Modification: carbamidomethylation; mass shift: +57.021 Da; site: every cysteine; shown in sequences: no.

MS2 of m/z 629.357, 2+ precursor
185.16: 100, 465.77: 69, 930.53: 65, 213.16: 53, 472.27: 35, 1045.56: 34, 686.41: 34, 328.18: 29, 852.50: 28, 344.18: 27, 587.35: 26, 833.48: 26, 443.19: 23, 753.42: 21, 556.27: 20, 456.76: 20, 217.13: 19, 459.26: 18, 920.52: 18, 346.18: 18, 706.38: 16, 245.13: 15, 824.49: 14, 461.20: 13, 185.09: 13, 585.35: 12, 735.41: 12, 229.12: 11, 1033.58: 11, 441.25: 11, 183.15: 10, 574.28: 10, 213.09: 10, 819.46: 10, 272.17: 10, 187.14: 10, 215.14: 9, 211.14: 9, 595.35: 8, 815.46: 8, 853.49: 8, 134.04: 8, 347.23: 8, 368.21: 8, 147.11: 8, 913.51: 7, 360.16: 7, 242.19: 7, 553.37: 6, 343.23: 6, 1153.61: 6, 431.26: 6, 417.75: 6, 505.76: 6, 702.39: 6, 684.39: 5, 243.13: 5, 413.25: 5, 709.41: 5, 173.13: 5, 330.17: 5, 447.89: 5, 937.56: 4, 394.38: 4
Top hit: VLDPFTIKPLD, probability 70% / VIDPFTIKPLD, probability 25%
The sequence fits with Ile and with Leu.
Neutral mass: 1256.699 Da
Labelled peaks (top candidate):
134.04: y1
183.15: internal-PL-CO
185.09: internal-DP-CO
185.16: a2
187.14: internal-TI-CO
211.14: internal-PL
213.09: internal-DP
213.16: b2
215.14: internal-TI
217.13: internal-PF-CO
229.12: y2-H2O
242.19: internal-IK
245.13: internal-PF
328.18: b3
343.23: internal-TIK
344.18: y3
346.18: internal-PFT
360.16: internal-DPF
456.76: y8-H2O 2+
459.26: internal-PFTI
461.20: internal-DPFT
465.77: y8 2+
472.27: y4
585.35: y5
587.35: internal-PFTIK
686.41: y6
815.46: y7-H2O
833.48: y7
913.51: y8-NH3
930.53: y8
1045.56: y9

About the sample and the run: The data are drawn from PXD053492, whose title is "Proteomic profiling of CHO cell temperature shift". The sample originates from Cricetulus griseus. The sample: strain: CHO-K1 (monoclonal antibody producing); material: cells; medium: SFM-II; treatment: temperature shift to 31 °C. Proteolytic enzyme: trypsin. MS instrument: Orbitrap Eclipse | fragmentation: HCD.